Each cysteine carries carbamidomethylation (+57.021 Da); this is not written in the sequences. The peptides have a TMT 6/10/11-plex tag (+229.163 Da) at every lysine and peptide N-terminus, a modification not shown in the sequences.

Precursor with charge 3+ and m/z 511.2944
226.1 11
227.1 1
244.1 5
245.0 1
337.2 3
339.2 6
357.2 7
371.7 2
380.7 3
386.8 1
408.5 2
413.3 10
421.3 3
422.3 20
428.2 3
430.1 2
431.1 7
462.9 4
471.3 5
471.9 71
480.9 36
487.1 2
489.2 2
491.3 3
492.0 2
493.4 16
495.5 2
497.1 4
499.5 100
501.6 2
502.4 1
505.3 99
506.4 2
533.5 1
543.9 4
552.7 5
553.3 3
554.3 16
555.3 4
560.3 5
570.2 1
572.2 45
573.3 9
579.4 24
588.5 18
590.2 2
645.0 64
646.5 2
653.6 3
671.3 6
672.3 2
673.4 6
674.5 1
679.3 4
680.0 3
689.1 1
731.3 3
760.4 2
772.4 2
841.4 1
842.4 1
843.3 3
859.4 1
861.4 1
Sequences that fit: no reliable match
Observed mass: 1530.861 Da

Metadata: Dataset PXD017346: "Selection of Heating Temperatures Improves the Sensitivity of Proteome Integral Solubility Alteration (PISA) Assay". Sample from Homo sapiens. Conditions of this sample: material: cell line lysate. Cleavage enzyme: trypsin. The instrument in this experiment was Orbitrap Fusion; ions were fragmented by CID. Fragment m/z values are accurate only to about 0.5.